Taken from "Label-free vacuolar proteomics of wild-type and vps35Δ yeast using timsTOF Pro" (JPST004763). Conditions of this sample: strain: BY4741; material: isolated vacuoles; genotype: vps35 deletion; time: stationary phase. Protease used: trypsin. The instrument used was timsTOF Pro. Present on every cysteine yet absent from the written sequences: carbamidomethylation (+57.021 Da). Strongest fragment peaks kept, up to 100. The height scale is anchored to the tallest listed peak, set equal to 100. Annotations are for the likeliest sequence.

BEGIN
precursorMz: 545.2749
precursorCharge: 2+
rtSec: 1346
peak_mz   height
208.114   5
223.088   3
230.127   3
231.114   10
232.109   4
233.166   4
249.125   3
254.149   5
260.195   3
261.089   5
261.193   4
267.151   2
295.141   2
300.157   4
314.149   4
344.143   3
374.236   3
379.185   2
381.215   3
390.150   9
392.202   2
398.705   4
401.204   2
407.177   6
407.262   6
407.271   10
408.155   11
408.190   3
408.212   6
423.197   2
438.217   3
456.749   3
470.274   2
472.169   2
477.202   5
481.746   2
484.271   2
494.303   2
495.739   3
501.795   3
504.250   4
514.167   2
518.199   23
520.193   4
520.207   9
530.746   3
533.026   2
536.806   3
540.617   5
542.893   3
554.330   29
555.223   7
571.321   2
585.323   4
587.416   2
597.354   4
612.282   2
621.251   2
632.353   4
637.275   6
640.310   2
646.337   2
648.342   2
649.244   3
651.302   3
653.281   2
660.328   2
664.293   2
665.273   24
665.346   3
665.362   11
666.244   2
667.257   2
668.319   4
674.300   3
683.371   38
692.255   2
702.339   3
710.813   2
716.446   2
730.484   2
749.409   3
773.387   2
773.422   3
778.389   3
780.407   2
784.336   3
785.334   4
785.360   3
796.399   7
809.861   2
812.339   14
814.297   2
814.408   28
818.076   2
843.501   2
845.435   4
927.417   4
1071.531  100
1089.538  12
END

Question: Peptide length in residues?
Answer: Length: 8 residues.

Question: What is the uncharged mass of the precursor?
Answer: Neutral mass: 1088.535 Da; formula: (m/z − 1.00728) × 2.

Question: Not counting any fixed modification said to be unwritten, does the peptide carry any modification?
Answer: No modification to report.

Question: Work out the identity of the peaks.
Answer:
y2	260.195
y6-H2O^2	398.705
y3	407.262
int(FME)	408.155
b4-H2O	518.199
y4	554.330
int(FMEF)	555.223
b5-H2O	665.273
y5-H2O	665.362
y5	683.371
y6-H2O	796.399
b6-H2O	812.339
y6	814.408
parent	1089.538

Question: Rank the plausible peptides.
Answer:
#1 QFMEFFIK: 99%

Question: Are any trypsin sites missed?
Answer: Missed sites: 0.

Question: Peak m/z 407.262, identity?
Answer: It is y3 at m/z 407.262: the last 3 residues (FIK), charge 1+.

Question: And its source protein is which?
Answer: Protein transport protein SEC39 (SEC39, Q12745), residues 327 to 334.

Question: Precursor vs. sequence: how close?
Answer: Referenced to the computed m/z of 545.2755, the error is -1.1 ppm.